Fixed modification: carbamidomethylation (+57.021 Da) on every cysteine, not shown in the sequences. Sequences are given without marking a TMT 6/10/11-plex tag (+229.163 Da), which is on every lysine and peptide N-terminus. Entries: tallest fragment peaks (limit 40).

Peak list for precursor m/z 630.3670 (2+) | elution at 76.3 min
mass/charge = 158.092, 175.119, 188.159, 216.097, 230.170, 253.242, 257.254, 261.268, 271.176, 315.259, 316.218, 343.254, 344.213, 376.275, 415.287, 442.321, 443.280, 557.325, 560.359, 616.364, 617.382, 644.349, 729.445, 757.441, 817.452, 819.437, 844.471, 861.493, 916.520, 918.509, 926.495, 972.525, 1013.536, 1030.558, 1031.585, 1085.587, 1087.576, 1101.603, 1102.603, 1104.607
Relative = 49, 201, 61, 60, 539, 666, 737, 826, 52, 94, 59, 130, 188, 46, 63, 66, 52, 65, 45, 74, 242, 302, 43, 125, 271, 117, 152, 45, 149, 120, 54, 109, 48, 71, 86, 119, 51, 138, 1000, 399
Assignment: NVGGSISQIR [99%]
PTMs: only the fixed ones | Elemental formula: C50[13C]4H95N16[15N]O17 | Calculated mass: 1258.7196 Da | Precursor mass error: -0.2 ppm | Explained intensity: 32% | Bond coverage: 8 of 9 | Species: Mytilus galloprovincialis | Order not fixed by the main ion series: none
Annotated peaks: intact tag 230.170, b5 644.349, y8 817.452, y1 175.119, b1 344.213, b7 844.471, y9 916.520, b6 757.441, b8 972.525, a5 616.364, b4 557.325, a2 415.287, a1 316.218, b2 443.280, y2-17 271.176, y1-17 158.092, a6 729.445

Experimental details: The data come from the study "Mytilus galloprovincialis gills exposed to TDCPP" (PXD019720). The sample was prepared from Mytilus galloprovincialis. Protease for the digest: trypsin. Data were collected on LTQ Orbitrap Elite.